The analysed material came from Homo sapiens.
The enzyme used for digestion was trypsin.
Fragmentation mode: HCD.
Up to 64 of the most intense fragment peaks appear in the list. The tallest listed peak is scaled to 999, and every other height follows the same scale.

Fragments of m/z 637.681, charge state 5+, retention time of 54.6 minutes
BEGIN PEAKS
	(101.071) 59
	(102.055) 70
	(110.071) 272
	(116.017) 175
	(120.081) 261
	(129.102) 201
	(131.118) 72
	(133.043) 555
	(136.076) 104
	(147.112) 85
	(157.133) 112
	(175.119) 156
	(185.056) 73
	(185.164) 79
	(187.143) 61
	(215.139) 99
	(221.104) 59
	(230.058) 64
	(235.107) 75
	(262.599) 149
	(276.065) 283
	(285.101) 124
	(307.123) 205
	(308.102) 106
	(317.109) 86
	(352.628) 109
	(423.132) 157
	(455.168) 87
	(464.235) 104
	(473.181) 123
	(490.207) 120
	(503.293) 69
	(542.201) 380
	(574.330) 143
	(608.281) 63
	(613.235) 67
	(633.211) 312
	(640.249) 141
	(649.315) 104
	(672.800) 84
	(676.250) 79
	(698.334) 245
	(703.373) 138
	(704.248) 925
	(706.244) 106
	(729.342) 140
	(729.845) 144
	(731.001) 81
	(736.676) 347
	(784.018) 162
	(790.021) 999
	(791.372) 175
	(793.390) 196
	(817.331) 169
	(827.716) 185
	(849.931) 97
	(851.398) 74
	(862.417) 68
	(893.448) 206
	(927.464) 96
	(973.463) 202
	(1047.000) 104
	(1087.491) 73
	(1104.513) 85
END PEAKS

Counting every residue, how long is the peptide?
The peptide has 26 residues.

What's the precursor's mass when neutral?
Taking the proton mass 1.00728 off the m/z and then multiplying by 5 gives 3183.369 Da.

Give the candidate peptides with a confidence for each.
* HM(+15.99)STC(+57.02)ALC(+57.02)DFC(+57.02)SLKLEQC(+57.02)HSEASLQR (prob. 99%)

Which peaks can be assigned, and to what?
790.021 [y19^3+], 704.248 [b6], 133.043 [Imm-C(cam)], 736.676 [y18^3+], 633.211 [b5], 276.065 [internal C(+57.02)D], 110.071 [Imm-H], 120.081 [Imm-F], 698.334 [y17^3+], 893.448 [y15^2+], 973.463 [y16^2+], 793.390 [y13^2+], 827.716 [y20^3+], 817.331 [b7], 423.132 [internal C(+57.02)DF], 175.119 [y1], 729.845 [y12^2+ M+1], 574.330 [y5], 640.249 [b6-64], 729.342 [y12^2+], 703.373 [y6], 285.101 [b2], 473.181 [b4], 352.628 [b6^2+], 308.102 [b5-18^2+], 1047.000 [y17^2+], 464.235 [y8^2+], 649.315 [y16^3+], 849.931 [y14^2+], 927.464 [y8], 455.168 [b4-18], 317.109 [b5^2+], 1104.513 [y18^2+], 672.800 [y11^2+], 676.250 [a6], 851.398 [y21^3+], 1087.491 [y9], 102.055 [Imm-E], 503.293 [y4], 608.281 [y10^2+], 221.104 [b2-64], 101.071 [Imm-Q]

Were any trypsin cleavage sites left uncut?
Uncut after K14; total 1.

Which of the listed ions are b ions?
b2, b4, b5, b6 and b7.